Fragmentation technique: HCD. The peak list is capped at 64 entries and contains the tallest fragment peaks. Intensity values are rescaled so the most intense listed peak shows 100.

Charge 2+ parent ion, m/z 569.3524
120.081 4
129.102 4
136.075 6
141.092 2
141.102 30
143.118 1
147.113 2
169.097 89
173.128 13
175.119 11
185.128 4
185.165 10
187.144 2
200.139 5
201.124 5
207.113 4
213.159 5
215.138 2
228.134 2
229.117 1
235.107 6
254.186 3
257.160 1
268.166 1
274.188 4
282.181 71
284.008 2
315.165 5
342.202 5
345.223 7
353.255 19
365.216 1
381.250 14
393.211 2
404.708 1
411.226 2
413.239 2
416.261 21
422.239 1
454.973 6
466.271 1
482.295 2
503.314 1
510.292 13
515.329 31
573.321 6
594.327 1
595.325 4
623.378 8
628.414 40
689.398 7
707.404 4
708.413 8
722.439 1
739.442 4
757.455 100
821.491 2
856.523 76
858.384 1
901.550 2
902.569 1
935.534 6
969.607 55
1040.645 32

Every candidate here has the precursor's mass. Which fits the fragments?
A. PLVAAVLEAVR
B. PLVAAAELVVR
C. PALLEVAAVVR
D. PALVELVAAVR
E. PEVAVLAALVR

The answer is D.

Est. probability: 99%
Fragment annotation: 141.102 = a2 | 169.097 = b2 | 175.119 = y1 | 185.128 = internal AL | 185.165 = internal LV-28 | 201.124 = internal VE-28 | 213.159 = internal LV | 229.117 = internal VE | 254.186 = a3 | 257.160 = y2-17 | 274.188 = y2 | 282.181 = b3 | 342.202 = internal LVE | 345.223 = y3 | 353.255 = a4 | 381.250 = b4 | 413.239 = internal ALVE | 416.261 = y4 | 482.295 = a5 | 510.292 = b5 | 515.329 = y5 | 623.378 = b6 | 628.414 = y6 | 722.439 = b7 | 739.442 = y7-18 | 757.455 = y7 | 856.523 = y8 | 969.607 = y9 | 1040.645 = y10